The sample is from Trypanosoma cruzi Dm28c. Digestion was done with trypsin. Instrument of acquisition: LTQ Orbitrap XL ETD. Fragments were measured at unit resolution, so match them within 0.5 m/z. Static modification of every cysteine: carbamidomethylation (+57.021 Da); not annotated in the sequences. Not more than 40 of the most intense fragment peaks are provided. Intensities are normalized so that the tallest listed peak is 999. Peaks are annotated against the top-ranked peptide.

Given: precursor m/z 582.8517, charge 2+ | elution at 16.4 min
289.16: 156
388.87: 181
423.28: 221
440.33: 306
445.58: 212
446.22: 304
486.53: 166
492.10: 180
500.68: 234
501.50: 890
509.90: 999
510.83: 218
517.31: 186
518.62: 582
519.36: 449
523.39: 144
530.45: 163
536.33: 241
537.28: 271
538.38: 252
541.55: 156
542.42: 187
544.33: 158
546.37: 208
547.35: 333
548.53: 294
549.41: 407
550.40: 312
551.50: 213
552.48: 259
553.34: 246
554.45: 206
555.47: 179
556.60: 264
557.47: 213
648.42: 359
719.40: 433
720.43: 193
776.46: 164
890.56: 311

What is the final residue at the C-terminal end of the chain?
K, that is, lysine.

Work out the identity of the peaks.
446.22 -> y4, 517.31 -> y5 +A, 440.33 -> b4, 648.42 -> b6 +HA, 719.40 -> b7 +A, 776.46 -> b8 +G, 388.87 -> b8²⁺, 890.56 -> b9 +N, 509.90 -> b10²⁺ +K, 423.28 -> b4-NH3, 720.43 -> b7 M+1

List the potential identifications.
RVIAHAAGNKK
Confidence: 0.99

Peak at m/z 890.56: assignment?
The peak at m/z 890.56 is the ion b9, which here means the first 9 residues (RVIAHAAGN), charge 1+.

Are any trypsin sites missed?
missed=2; after R1 and K10.

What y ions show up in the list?
y4 and y5.

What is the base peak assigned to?
m/z: 509.90 | Ion: b10²⁺ | Description: the first 10 residues (RVIAHAAGNK), charge 2+